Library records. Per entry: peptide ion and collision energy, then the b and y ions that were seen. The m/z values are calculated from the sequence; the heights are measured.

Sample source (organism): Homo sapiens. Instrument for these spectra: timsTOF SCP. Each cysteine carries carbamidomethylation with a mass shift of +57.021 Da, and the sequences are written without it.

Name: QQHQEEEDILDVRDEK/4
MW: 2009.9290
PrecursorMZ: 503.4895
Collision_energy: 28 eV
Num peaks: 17
276.155 52 y_2
323.680 97 y_5 2+
381.193 79 y_6 2+
394.183 50 b_3
437.735 100 y_7 2+
494.277 35 y_8 2+
512.702 58 b_8 2+
547.283 66 y_4
551.791 64 y_9 2+
616.312 74 y_10 2+
646.352 50 y_5
651.285 59 b_5
761.379 56 y_6
780.327 35 b_6
874.463 74 y_7
987.547 56 y_8
1024.397 39 b_8

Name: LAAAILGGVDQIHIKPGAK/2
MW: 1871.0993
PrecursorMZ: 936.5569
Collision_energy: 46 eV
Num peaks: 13
256.166 43 b_3
327.203 63 b_4
372.224 32 y_4
440.287 38 b_5
500.319 30 y_5
553.371 45 b_6
613.403 56 y_6
750.462 13 y_7
863.546 23 y_8
881.509 38 b_10
991.605 100 y_9
1259.711 18 b_13
1262.722 21 y_12

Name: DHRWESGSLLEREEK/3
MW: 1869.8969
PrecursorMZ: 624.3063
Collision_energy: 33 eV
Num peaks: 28
253.093 6 b_2
276.155 63 y_2
298.140 88 b_4 2+
362.662 64 b_5 2+
405.198 56 y_3
406.178 12 b_6 2+
409.194 31 b_3
434.688 55 b_7 2+
478.204 93 b_8 2+
502.275 74 y_8 2+
530.785 30 y_9 2+
561.299 61 y_4
574.301 29 y_10 2+
591.289 100 b_10 2+
595.274 46 b_4
690.342 35 y_5
724.316 62 b_5
798.382 57 b_13 2+
803.426 55 y_6
809.913 81 y_13 2+
811.348 37 b_6
862.903 61 b_14 2+
868.370 24 b_7
916.510 41 y_7
955.402 31 b_8
1003.542 6 y_8
1068.486 22 b_9
1147.595 35 y_10

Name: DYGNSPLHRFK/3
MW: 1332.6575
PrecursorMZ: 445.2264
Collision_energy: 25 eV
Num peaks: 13
279.098 15 b_2
294.174 16 y_4 2+
294.181 2 y_2
399.243 17 y_6 2+
442.759 47 y_7 2+
450.282 30 y_3
499.780 26 y_8 2+
528.291 100 y_9 2+
537.194 15 b_5
587.341 16 y_4
609.823 19 y_10 2+
797.478 22 y_6
884.510 12 y_7